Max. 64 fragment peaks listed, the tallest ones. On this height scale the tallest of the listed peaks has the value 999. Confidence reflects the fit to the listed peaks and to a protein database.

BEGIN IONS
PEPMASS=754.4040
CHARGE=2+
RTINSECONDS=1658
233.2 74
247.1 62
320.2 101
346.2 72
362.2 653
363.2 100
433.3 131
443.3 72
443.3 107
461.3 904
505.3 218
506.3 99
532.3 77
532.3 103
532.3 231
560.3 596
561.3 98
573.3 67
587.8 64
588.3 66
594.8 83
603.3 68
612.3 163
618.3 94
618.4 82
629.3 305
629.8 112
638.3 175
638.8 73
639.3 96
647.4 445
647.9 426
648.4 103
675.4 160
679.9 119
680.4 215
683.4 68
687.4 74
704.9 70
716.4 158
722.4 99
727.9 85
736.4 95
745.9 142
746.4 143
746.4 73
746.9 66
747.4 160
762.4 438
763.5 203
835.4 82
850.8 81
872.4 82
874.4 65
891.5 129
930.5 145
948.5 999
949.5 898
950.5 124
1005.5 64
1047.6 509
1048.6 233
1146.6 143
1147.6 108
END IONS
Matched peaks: y2+ +TL 233.2; y3+ +S 320.2; y5+ +GK 505.3; y6+ +L 618.3; y7+ +G 675.4; y8+ +S 762.4; y9+ +E 891.5; y10+ +G 948.5; y11+ +V 1047.6; y12+ +V 1146.6; y13++ +M[Oxidation] 647.4; b3+ +TLM[Oxidation] 362.2; b4+ +V 461.3; b5+ +V 560.3; b7+ +GE 746.4; b12++ 594.8; y9-NH3+ 874.4; y10-H2O+ 930.5; b4-H2O+ 443.3; b9-H2O+ 872.4; a4+ 433.3; a5+ 532.3; b13++ or y13-H2O++ 638.3; b3+ M+1 363.2; y5+ M+1 506.3; b5+ M+1 561.3; y8+ M+1 763.5; y11+ M+1 1048.6; y12+ M+1 1147.6
Suggested sequence: TLM[Oxidation]VVGESGLGKSTL
Probability: 0.99
Modified residues: oxidation on M3 | Chemical formula: C64H114N16O23S | Monoisotopic mass: 1506.7963 Da | Bonds covered: 11 of 14 | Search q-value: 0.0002 | Residues the ladder does not order: T1-L2, G11-K12, T14-L15

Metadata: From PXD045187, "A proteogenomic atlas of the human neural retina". Species of origin: Homo sapiens. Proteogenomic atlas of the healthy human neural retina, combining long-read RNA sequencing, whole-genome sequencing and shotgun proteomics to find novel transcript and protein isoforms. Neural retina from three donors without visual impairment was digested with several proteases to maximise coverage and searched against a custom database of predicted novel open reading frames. The proteins underwent chymotrypsin digestion. MS instrument: timsTOF Pro 2. Fragment masses are of low resolution, good to about 0.5 m/z.